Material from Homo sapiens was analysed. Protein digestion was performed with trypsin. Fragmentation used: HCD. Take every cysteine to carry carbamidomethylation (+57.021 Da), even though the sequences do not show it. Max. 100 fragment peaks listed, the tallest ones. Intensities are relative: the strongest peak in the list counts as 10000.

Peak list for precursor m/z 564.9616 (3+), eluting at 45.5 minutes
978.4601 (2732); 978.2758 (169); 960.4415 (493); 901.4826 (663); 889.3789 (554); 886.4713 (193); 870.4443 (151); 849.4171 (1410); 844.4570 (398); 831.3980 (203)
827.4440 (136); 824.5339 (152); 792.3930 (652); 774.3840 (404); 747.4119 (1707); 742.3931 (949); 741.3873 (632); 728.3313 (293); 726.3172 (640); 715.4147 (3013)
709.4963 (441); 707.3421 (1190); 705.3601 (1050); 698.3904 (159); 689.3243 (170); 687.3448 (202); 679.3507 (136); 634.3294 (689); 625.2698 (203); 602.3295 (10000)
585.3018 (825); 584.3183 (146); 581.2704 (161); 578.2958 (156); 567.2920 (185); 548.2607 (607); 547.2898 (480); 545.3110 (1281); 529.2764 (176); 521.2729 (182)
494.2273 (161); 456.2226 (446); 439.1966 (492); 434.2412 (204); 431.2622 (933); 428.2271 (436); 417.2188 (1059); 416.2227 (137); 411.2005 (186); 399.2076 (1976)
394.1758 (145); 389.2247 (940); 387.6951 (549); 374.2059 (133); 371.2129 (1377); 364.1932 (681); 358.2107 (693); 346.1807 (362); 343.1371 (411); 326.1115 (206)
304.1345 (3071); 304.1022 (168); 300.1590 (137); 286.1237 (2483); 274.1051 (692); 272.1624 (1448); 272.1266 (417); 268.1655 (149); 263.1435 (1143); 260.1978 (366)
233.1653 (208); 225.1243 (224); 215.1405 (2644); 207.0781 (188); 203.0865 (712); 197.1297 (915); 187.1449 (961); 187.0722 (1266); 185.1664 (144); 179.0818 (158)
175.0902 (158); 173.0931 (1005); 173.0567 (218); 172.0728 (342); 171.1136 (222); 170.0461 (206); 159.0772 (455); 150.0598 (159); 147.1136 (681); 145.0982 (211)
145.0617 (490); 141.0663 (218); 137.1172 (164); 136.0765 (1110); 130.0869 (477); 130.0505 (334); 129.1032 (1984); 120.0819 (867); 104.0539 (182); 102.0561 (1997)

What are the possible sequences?
1) DGVKFSASGELGNGNIK (99%)

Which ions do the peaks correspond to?
102.0561,imm. E
120.0819,imm. F
129.1032,y1-H2O+
130.0869,y1-NH3+
141.0663,internal SA-H2O
145.0617,a2+
147.1136,y1+
159.0772,internal SA
171.1136,internal LG
172.0728,internal GN
173.0567,b2+
187.0722,internal GE
260.1978,y2+
272.1266,b3+
274.1051,internal SGE
300.1590,internal GEL
343.1371,internal GNGN
358.2107,y7++
387.6951,b8-H2O++
431.2622,y4+
434.2412,internal KFSA
521.2729,y11-H2O++
529.2764,b5-H2O+
545.3110,y5+
547.2898,b5+
585.3018,y6-NH3+
602.3295,y6+
634.3294,b6+
687.3448,b7-H2O+
698.3904,y7-NH3+
705.3601,b7+
715.4147,y7+
774.3840,b8-H2O+
792.3930,b8+
831.3980,b9-H2O+
844.4570,y8+
849.4171,b9+
901.4826,y9+
960.4415,b10-H2O+
978.4601,b10+

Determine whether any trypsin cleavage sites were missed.
Missed cleavage count: 1; located after K4.

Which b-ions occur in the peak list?
b2, b3, b5, b6, b7, b8, b9 and b10.